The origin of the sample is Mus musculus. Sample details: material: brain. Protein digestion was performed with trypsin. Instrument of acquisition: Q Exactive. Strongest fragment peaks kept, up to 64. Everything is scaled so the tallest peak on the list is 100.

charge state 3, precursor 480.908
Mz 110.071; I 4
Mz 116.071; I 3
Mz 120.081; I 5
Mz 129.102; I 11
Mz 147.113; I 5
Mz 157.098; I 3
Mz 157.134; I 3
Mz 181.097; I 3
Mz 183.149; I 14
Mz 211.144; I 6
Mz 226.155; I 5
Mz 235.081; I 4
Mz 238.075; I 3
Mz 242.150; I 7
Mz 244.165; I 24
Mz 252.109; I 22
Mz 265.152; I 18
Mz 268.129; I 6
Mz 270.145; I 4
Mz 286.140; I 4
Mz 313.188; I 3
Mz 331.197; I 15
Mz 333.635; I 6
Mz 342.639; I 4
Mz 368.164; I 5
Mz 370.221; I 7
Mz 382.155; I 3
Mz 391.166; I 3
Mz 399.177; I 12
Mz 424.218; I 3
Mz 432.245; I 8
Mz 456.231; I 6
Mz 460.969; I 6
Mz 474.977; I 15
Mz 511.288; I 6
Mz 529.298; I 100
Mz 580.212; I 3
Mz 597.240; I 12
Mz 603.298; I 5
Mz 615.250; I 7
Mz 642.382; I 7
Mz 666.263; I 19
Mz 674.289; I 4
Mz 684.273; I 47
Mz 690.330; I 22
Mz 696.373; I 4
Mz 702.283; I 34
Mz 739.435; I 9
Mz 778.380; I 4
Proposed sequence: NHFESSPLPTSPK [99%]
Chemical formula: C64H97N17O21
Calculated mass: 1439.7045 Da
Explained intensity: 77%
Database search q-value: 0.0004
Source protein: Potassium voltage-gated channel subfamily B member 1 (Kcnb1, Q03717)
Protein positions: 794-806
Protein's organism: Mus musculus
Residues the ladder does not order: N1-H2, E4-S5
Matched peaks:
Mz 110.071; I 4; ann immonium H
Mz 116.071; I 3; ann unassigned
Mz 120.081; I 5; ann immonium F
Mz 129.102; I 11; ann y1-H2O
Mz 147.113; I 5; ann y1
Mz 157.098; I 3; ann y3-H2O^2
Mz 157.134; I 3; ann unassigned
Mz 181.097; I 3; ann unassigned
Mz 183.149; I 14; ann internal PL-CO
Mz 211.144; I 6; ann internal PL
Mz 226.155; I 5; ann y2-H2O
Mz 235.081; I 4; ann b2-NH3
Mz 238.075; I 3; ann unassigned
Mz 242.150; I 7; ann unassigned
Mz 244.165; I 24; ann y2
Mz 252.109; I 22; ann b2
Mz 265.152; I 18; ann y5^2
Mz 268.129; I 6; ann internal PTS-H2O
Mz 270.145; I 4; ann unassigned
Mz 286.140; I 4; ann internal PTS
Mz 313.188; I 3; ann y3-H2O
Mz 331.197; I 15; ann y3
Mz 333.635; I 6; ann unassigned
Mz 342.639; I 4; ann b6-H2O^2
Mz 368.164; I 5; ann unassigned
Mz 370.221; I 7; ann y7^2
Mz 382.155; I 3; ann b3-NH3
Mz 391.166; I 3; ann b7-H2O^2
Mz 399.177; I 12; ann b3
Mz 424.218; I 3; ann unassigned
Mz 432.245; I 8; ann y4
Mz 456.231; I 6; ann unassigned
Mz 460.969; I 6; ann unassigned
Mz 474.977; I 15; ann unassigned
Mz 511.288; I 6; ann y5-H2O
Mz 529.298; I 100; ann y5
Mz 580.212; I 3; ann unassigned
Mz 597.240; I 12; ann b5-H2O
Mz 603.298; I 5; ann unassigned
Mz 615.250; I 7; ann b5
Mz 642.382; I 7; ann y6
Mz 666.263; I 19; ann unassigned
Mz 674.289; I 4; ann a6
Mz 684.273; I 47; ann b6-H2O
Mz 690.330; I 22; ann unassigned
Mz 696.373; I 4; ann unassigned
Mz 702.283; I 34; ann b6
Mz 739.435; I 9; ann y7
Mz 778.380; I 4; ann unassigned